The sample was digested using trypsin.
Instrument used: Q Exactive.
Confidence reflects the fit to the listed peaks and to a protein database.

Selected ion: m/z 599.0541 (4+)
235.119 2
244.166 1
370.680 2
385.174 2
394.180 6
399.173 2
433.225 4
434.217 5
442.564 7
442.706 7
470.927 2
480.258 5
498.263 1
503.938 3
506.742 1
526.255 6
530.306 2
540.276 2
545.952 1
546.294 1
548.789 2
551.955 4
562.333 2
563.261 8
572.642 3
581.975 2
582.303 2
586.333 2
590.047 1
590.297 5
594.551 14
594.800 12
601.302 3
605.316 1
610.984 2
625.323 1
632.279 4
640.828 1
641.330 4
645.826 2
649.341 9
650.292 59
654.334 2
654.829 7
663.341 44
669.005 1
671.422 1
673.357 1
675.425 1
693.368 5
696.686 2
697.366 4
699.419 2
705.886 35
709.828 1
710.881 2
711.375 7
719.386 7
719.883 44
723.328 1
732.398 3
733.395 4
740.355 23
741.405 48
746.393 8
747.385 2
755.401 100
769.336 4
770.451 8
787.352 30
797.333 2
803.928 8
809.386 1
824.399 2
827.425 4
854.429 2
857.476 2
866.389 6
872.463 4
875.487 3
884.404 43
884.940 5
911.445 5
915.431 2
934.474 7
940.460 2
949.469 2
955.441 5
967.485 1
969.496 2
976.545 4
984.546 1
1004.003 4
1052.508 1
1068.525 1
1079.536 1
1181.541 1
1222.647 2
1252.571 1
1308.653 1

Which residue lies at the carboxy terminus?
It is arginine (R).

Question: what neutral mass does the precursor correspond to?
It comes to 2392.187 Da, via (m/z − 1.00728) × 4.

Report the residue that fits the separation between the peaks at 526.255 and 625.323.
The spacing comes out at 99.068. That corresponds to valine (V), residue mass 99.068.

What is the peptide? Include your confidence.
1. MRTHVDSLRTQLAPHSEQMR | near certain, 99%

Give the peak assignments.
int(PH)	235.119
b(6)++	370.680
y(6)-H2O++	385.174
y(6)++	394.180
y(3)	434.217
b(11)+++	442.564
y(7)++	442.706
b(12)+++	480.258
a(4)	498.263
b(13)+++	503.938
b(4)	526.255
b(9)-NH3++	540.276
b(9)++	548.789
y(14)+++	551.955
y(4)	563.261
b(15)+++	581.975
y(15)+++	590.297
precursor-H2O++++	594.551
precursor-NH3++++	594.800
b(16)+++	610.984
b(5)	625.323
y(5)-H2O	632.279
y(5)	650.292
b(11)-H2O++	654.334
b(11)-NH3++	654.829
b(11)++	663.341
y(17)+++	669.005
b(18)+++	696.686
b(12)-H2O++	710.881
b(12)-NH3++	711.375
b(12)++	719.883
b(6)-NH3	723.328
b(6)	740.355
b(13)-H2O++	746.393
b(13)++	755.401
y(6)-H2O	769.336
y(6)	787.352
b(14)++	803.928
y(14)++	827.425
y(7)-H2O	866.389
b(15)++	872.463
y(7)	884.404
y(15)++	884.940
y(16)++	934.474
b(8)	940.460
y(8)	955.441
y(9)	1068.525
b(9)-NH3	1079.536
b(11)-NH3	1308.653

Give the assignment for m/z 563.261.
The identity of the m/z 563.261 peak is y(4): the last 4 residues (EQMR), charge 1+.

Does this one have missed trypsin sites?
2 missed: after R2 and R9.

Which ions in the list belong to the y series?
y3, y4, y5, y6, y7, y8, y9, y14, y15, y16 and y17.